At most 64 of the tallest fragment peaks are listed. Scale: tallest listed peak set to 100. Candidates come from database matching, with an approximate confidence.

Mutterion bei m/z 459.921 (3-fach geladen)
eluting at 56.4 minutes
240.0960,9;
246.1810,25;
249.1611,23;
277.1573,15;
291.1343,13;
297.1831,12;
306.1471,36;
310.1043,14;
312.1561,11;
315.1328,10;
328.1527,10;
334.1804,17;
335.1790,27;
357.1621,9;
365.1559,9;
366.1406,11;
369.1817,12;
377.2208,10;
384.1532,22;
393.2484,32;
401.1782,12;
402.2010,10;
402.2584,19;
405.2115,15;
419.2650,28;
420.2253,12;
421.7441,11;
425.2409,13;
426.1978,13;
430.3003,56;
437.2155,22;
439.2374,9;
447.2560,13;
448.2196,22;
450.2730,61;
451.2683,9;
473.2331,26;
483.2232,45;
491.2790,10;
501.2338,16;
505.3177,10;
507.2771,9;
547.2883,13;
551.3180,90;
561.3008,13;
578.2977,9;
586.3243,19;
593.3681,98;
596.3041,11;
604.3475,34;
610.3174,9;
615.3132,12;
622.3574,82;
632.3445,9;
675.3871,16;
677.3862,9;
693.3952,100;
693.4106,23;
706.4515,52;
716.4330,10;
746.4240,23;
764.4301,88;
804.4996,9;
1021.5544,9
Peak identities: y2 = 246.18 | y3 = 393.25 | y4 = 450.27 | y5 = 551.32 | y6 = 622.36 | y7 = 693.40 | y8 = 764.43 | y11 = 1021.55 | b6 = 501.23 | y6-H2O = 604.35 | y7-H2O = 675.39 | y8-H2O = 746.42 | b6-H2O = 483.22 | b7-H2O = 596.30 | a6 = 473.23 | int TGF = 306.15 | int EGAG = 315.13 | int TGFV = 405.21
Proposed peptides:
1. VEGAGSIAAATGFVK, confident
Mods: none
Chemical formula: C61H100N16O20
Theoretical neutral mass: 1376.7300 Da
Intensity explained: 48%
Bonds covered: 9 of 14
Species: Homo sapiens
Termini: one end was not made by the enzyme

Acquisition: Organism of origin: Homo sapiens. Sample details: material: cerebral cortex; clinical group: Alzheimer disease; extract: sarkosyl-insoluble fraction. Digestion of the proteins employed trypsin. Instrument = timsTOF Pro.